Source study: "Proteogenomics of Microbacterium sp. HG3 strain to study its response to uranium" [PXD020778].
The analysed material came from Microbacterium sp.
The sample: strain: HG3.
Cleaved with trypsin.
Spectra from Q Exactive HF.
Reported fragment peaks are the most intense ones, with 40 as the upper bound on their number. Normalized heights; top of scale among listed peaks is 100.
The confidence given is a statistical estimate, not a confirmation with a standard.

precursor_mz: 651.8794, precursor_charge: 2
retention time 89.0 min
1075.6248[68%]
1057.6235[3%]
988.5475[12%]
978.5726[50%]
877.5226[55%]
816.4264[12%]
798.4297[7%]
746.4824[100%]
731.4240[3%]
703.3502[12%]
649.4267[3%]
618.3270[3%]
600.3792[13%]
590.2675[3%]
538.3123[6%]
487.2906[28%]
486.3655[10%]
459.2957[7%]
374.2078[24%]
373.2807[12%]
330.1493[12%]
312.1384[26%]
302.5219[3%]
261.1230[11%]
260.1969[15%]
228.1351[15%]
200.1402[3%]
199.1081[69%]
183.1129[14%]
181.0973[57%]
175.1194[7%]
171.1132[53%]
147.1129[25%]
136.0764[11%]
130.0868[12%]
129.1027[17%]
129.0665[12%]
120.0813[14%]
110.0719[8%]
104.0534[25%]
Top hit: AGVPTMPYLLLK [firm]
PTMs: none | Formula: C62H103N13O15S | Theoretical neutral mass: 1301.7417 Da | Precursor mass error: +1.9 ppm | Cleavages seen: 10 of 11 | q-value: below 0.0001 | Measured neutral mass: 1301.744 Da | Order not shown by the fragments: A1-G2
Fragment annotation:
1075.6248[68%] y9
1057.6235[3%] y9-H2O
988.5475[12%] ?
978.5726[50%] y8
877.5226[55%] y7
816.4264[12%] ?
798.4297[7%] ?
746.4824[100%] y6
731.4240[3%] ?
703.3502[12%] int. PTMPYL
649.4267[3%] y5
618.3270[3%] ?
600.3792[13%] int. PYLLL
590.2675[3%] int. PTMPY
538.3123[6%] y9++
487.2906[28%] int. PYLL
486.3655[10%] y4
459.2957[7%] ?
374.2078[24%] int. PYL
373.2807[12%] y3
330.1493[12%] int. PTM
312.1384[26%] int. PTM-H2O
302.5219[3%] ?
261.1230[11%] int. PY
260.1969[15%] y2
228.1351[15%] b3
200.1402[3%] a3
199.1081[69%] int. PT
183.1129[14%] ?
181.0973[57%] int. PT-H2O
175.1194[7%] ?
171.1132[53%] int. PT-CO
147.1129[25%] y1
136.0764[11%] Y immonium
130.0868[12%] y1-NH3
129.1027[17%] y1-H2O
129.0665[12%] b2
120.0813[14%] ?
110.0719[8%] ?
104.0534[25%] M immonium